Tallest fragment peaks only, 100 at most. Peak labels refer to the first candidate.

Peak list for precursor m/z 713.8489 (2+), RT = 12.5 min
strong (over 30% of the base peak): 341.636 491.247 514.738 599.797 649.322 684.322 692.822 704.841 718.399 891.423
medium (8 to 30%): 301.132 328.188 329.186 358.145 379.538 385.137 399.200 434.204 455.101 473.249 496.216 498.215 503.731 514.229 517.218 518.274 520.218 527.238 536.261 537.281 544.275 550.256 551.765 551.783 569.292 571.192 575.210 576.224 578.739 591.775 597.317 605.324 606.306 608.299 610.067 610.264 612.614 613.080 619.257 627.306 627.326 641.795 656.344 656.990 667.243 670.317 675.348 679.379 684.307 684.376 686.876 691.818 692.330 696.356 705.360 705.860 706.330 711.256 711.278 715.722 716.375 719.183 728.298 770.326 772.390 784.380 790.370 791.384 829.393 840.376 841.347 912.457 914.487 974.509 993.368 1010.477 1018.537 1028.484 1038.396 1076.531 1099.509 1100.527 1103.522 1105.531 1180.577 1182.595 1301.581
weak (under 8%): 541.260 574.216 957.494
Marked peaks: y3 at 399.20, y4 at 514.23, y5 at 627.33, y6 at 790.37, y7 at 891.42, y8 at 1028.48, y8^2 at 514.74, y9 at 1099.51, y9^2 at 550.26, y10^2 at 599.80, y11^2 at 649.32, b3 at 328.19, y4-18 at 496.22, y9-18^2 at 541.26, y10-18 at 1180.58, b5-18 at 518.27, b9-18 at 1010.48, precursor-18^2 at 704.84
ID: EVVAHTYLDSHR
Probability: 0.99
PTMs: none
Molecular formula: C62H95N19O20
Calculated mass: 1425.7001 Da
Error: -11.8 ppm
Intensity explained: 31%
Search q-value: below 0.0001
Neutral mass: 1425.683 Da
Cleavage: one end was not made by the enzyme
Residues whose order the peaks leave open: S10-R12

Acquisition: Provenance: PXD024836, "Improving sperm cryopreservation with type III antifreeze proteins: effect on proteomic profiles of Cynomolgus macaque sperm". Conditions of this sample: organism: Macaca fascicularis; material: sperm. Cleaved with trypsin. Instrument of acquisition: timsTOF Pro.